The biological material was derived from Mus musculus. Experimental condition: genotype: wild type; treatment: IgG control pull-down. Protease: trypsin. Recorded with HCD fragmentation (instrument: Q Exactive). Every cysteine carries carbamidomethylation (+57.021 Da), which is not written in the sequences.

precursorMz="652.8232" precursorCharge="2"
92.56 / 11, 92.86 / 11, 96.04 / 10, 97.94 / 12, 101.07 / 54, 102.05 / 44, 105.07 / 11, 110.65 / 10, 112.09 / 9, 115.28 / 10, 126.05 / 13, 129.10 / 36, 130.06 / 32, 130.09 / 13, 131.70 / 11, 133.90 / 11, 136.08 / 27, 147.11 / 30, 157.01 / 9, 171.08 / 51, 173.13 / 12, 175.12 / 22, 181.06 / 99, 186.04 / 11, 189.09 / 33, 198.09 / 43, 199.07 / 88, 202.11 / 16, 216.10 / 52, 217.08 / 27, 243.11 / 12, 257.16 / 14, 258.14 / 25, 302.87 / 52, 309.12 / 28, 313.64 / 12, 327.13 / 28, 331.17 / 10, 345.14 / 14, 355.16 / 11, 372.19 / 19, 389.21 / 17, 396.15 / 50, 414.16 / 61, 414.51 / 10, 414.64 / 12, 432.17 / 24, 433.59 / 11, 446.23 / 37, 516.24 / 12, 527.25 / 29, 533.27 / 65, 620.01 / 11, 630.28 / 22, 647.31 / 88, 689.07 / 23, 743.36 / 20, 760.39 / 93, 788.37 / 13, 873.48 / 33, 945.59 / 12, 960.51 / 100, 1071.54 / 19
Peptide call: (ac)-SSQSLLNSGNQK
Chance of being right: 0.90
Alternatives: nothing close
Monoisotopic mass: 1303.6368 Da
Precursor mass error: -3.8 ppm
Observed mass: 1303.632 Da
Order taken from the database: S1-S2, N10-Q11
What each peak is:
92.56 / 11 <unassigned>, 92.86 / 11 <unassigned>, 96.04 / 10 <unassigned>, 97.94 / 12 <unassigned>, 101.07 / 54 <imm(Q)>, 102.05 / 44 <a1>, 105.07 / 11 <unassigned>, 110.65 / 10 <unassigned>, 112.09 / 9 <unassigned>, 115.28 / 10 <unassigned>, 126.05 / 13 <unassigned>, 129.10 / 36 <y1-H2O>, 130.06 / 32 <unassigned>, 130.09 / 13 <y1-NH3>, 131.70 / 11 <unassigned>, 133.90 / 11 <unassigned>, 136.08 / 27 <unassigned>, 147.11 / 30 <y1>, 157.01 / 9 <unassigned>, 171.08 / 51 <unassigned>, 173.13 / 12 <unassigned>, 175.12 / 22 <unassigned>, 181.06 / 99 <unassigned>, 186.04 / 11 <unassigned>, 189.09 / 33 <a2>, 198.09 / 43 <int. SQ-H2O>, 199.07 / 88 <b2-H2O>, 202.11 / 16 <unassigned>, 216.10 / 52 <int. SQ>, 217.08 / 27 <b2>, 243.11 / 12 <int. NQ>, 257.16 / 14 <y2-H2O>, 258.14 / 25 <y2-NH3>, 302.87 / 52 <unassigned>, 309.12 / 28 <unassigned>, 313.64 / 12 <unassigned>, 327.13 / 28 <b3-H2O>, 331.17 / 10 <unassigned>, 345.14 / 14 <b3>, 355.16 / 11 <unassigned>, 372.19 / 19 <y3-NH3>, 389.21 / 17 <y3>, 396.15 / 50 <unassigned>, 414.16 / 61 <b4-H2O>, 414.51 / 10 <unassigned>, 414.64 / 12 <unassigned>, 432.17 / 24 <b4>, 433.59 / 11 <unassigned>, 446.23 / 37 <y4>, 516.24 / 12 <y5-NH3>, 527.25 / 29 <b5-H2O>, 533.27 / 65 <y5>, 620.01 / 11 <unassigned>, 630.28 / 22 <y6-NH3>, 647.31 / 88 <y6>, 689.07 / 23 <unassigned>, 743.36 / 20 <y7-NH3>, 760.39 / 93 <y7>, 788.37 / 13 <unassigned>, 873.48 / 33 <y8>, 945.59 / 12 <unassigned>, 960.51 / 100 <y9>, 1071.54 / 19 <y10-NH3>